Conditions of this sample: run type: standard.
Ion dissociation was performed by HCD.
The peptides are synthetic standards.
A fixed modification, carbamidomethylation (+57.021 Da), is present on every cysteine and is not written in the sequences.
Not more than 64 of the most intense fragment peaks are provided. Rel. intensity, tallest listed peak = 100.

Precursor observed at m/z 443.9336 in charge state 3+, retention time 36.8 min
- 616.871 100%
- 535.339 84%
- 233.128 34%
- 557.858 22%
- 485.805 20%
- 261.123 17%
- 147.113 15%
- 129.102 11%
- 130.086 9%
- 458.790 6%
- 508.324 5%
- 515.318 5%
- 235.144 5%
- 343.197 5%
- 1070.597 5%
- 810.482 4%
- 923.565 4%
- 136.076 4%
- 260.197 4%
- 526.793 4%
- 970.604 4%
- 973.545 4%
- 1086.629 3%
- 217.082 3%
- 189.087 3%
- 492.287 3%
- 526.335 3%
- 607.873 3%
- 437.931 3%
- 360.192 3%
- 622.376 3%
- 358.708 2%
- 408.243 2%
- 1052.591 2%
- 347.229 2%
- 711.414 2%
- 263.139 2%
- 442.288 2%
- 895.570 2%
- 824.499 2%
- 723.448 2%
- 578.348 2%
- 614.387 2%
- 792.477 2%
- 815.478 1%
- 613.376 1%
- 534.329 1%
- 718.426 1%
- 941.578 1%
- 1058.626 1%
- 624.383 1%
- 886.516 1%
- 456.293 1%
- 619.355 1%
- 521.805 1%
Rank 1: PYVSLRVPASLK
Match confidence: near certain, 99%
Other possibilities: none close
Modifications: none
Elemental formula: C62H104N16O16
Error: -2.0 ppm
Neutral mass: 1328.779 Da
Residues whose order the peaks leave open: L5-R6, P8-A9
Annotation: 129.102 = y_1-H2O; 130.086 = y_1-NH3; 136.076 = Imm-Y; 147.113 = y_1; 233.128 = a_2; 235.144 = YV-CO internal; 260.197 = y_2; 261.123 = b_2; 263.139 = YV internal; 347.229 = y_3; 358.708 = b_6(2+); 360.192 = b_3; 408.243 = b_7(2+); 437.931 = prec-H2O(3+); 442.288 = y_8(2+); 456.293 = VSLR internal; 485.805 = y_9(2+); 492.287 = b_9(2+); 515.318 = y_5; 526.335 = y_10-H2O(2+); 526.793 = b_10-H2O(2+); 535.339 = y_10(2+); 614.387 = y_6; 616.871 = y_11(2+); 815.478 = b_7; 970.604 = y_9; 1052.591 = b_10-H2O; 1070.597 = b_10